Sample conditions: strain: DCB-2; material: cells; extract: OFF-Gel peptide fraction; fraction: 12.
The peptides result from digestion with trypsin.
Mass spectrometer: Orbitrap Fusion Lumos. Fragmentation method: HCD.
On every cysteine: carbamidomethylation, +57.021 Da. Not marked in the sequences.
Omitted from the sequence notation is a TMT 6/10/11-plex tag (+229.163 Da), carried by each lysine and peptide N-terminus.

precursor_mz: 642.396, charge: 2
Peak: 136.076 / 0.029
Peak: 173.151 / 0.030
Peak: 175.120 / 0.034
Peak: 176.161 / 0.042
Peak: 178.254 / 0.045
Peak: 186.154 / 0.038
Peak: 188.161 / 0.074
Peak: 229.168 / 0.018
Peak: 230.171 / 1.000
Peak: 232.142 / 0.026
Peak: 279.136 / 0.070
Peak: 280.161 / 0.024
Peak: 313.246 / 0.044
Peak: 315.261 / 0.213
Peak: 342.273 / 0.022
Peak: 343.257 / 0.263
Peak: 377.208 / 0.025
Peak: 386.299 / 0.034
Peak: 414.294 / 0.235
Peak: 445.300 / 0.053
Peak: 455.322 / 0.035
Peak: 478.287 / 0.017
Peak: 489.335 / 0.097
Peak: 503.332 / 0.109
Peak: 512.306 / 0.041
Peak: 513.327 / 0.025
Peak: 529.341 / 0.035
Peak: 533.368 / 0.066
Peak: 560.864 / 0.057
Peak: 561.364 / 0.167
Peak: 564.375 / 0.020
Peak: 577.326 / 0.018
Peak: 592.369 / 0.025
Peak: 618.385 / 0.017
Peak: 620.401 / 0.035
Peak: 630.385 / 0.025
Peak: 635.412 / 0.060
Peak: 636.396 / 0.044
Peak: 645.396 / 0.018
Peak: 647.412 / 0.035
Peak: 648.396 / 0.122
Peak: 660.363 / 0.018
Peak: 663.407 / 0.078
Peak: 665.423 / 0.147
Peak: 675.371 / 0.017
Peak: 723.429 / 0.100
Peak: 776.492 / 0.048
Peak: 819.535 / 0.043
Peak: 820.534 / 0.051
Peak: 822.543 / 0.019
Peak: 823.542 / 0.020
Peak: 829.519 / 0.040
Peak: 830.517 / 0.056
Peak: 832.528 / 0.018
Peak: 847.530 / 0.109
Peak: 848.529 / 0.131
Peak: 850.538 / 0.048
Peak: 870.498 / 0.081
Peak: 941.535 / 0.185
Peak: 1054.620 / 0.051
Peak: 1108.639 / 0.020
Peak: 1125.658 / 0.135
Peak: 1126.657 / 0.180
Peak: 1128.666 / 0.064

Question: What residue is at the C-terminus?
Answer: Tyrosine (Y)

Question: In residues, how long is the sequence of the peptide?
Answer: The peptide has 7 residues.

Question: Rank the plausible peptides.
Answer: IAFSKPY
Probability correct: 0.95

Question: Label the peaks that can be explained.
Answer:
230.171	tag ion
343.257	b1
414.294	b2
315.261	a1
941.535	y6
561.364	b3
648.396	b4
503.332	b5++
723.429	y4
870.498	y5
663.407	internal AFSK
279.136	y2
533.368	a3
636.396	y3
620.401	a4
386.299	a2
136.076	immonium Y
630.385	b4-H2O
592.369	internal FSK
618.385	y3-H2O